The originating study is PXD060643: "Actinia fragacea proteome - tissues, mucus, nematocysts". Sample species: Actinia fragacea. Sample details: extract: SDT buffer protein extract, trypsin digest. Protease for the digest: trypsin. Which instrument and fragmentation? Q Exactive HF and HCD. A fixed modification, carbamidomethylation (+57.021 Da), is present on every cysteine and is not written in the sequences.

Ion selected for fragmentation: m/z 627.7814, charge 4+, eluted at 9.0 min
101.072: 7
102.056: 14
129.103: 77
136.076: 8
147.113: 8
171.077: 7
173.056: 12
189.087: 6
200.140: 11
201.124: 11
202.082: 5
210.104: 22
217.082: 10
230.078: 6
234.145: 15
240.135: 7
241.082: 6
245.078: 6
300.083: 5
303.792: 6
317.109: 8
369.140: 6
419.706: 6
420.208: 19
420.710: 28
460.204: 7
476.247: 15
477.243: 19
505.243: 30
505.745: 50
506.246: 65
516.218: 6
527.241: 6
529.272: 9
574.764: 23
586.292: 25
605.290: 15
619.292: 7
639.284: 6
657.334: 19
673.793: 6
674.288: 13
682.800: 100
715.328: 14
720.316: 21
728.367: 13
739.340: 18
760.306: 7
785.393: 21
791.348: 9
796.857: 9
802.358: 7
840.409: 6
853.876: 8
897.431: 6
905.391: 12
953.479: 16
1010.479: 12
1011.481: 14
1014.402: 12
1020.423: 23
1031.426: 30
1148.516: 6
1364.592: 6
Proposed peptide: unidentified